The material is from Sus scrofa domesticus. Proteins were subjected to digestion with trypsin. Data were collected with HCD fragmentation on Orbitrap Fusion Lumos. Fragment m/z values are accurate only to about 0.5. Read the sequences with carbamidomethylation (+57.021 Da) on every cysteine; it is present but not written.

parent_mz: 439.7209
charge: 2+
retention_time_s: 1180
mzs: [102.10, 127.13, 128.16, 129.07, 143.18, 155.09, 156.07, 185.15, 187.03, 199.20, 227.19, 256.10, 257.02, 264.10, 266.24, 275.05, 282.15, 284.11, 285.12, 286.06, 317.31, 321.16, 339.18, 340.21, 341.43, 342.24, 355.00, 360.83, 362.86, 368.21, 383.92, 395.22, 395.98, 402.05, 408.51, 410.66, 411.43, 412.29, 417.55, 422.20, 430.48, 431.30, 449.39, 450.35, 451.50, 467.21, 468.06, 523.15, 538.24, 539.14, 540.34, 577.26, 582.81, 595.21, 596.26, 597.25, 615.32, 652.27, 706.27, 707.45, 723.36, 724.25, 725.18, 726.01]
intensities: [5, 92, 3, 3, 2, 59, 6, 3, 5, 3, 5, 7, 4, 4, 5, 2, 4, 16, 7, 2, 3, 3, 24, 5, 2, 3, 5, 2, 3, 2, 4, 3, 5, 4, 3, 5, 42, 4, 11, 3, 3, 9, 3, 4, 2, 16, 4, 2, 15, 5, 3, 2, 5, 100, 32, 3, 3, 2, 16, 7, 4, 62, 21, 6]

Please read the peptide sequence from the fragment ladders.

The neutral mass calculated from the precursor m/z 439.7209 and charge 2+ is 877.427 Da.

y ladder from the C-terminus, baseline water + proton = 19.018:
y ion 185.15: +166.13 = an unread stretch
y ion 282.15: +97.00 = P
y ion 339.18: +57.03 = G
y ion 467.21: +128.03 = K/Q
y ion 538.24: +71.03 = A
y ion 595.21: +56.97 = G
y ion 724.25: +129.04 = E
From the end of the y ladder to the whole peptide (MH+): 154.18 = possibly G + P (order not shown)

The b series is read from the N-terminus and starts from a proton (1.007):
b2 155.09: +154.08 = possibly G + P (order not shown)
b3 284.11: +129.02 = E
b ion 597.25: +313.14 = an unread stretch
Final b -> MH+ less water: 263.17 = an unread stretch

So far the sequence reads (154.08 Da)EGA(K/Q)GP(166.13 Da), with masses in place of the unread parts.

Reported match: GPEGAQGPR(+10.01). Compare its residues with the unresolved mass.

The gap of 154.08 is GP, calculated 154.074.
The gap of 166.13 is R(+10.01), calculated 166.109.
Its calculated mass is 877.428 Da, and the precursor gives 877.427.

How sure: 99%
Labelled peaks: 127.13 [a2], 155.09 [b2], 185.15 [y1], 256.10 [a3], 264.10 [y2-H2O], 282.15 [y2], 284.11 [b3], 321.16 [y3-H2O], 339.18 [y3], 411.43 [y8 2+], 467.21 [y4], 468.06 [y4 M+1], 523.15 [b6-NH3], 538.24 [y5], 539.14 [y5 M+1], 595.21 [y6], 596.26 [y6 M+1], 597.25 [b7], 706.27 [y7-H2O], 707.45 [y7-H2O M+1], 724.25 [y7], 725.18 [y7 M+1]